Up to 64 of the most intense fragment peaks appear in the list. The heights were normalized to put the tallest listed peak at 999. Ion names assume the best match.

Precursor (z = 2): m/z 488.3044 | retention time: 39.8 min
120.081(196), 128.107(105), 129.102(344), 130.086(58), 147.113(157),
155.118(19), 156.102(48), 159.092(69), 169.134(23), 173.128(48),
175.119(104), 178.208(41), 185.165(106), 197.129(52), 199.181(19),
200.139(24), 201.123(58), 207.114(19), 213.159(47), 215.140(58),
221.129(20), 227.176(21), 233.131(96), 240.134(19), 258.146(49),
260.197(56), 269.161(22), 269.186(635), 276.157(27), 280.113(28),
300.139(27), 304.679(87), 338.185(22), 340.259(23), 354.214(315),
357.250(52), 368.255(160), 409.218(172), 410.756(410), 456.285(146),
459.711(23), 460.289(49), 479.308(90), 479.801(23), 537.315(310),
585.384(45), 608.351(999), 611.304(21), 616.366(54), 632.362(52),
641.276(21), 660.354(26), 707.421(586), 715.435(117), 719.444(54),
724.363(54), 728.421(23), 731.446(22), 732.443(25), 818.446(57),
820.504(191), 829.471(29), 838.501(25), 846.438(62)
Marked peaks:
m/z 175.119: y1
m/z 338.185: y2
m/z 409.218: y3
m/z 537.315: y4
m/z 269.161: y4^2+
m/z 608.351: y5
m/z 304.679: y5^2+
m/z 707.421: y6
m/z 354.214: y6^2+
m/z 820.504: y7
m/z 410.756: y7^2+
m/z 156.102: b1
m/z 269.186: b2
m/z 368.255: b3
m/z 128.107: a1
m/z 340.259: a3
m/z 185.165: internal-LV-CO
m/z 200.139: internal-AK
m/z 213.159: internal-LV
Best candidate: (ac)-LLVAKAYR
Confidence in the match: 85%
Mods: acetylation on the N-terminus
Mass error: +3.0 ppm
Measured neutral mass: 974.594 Da
Order not shown by the fragments: none

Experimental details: Synthetic tryptic peptides representing human proteins were made in pools of about 1,000 peptides and measured by LC-MS/MS. Runs differ by peptide pool and by fragmentation method (HCD, CID, ETD, EThCD), to build a spectral library for deep-learning spectrum prediction. Experimental condition: run type: standard; material: synthetic tryptic peptide pool. Spectra were recorded on Orbitrap Fusion ETD using HCD fragmentation. Source: synthetic peptides.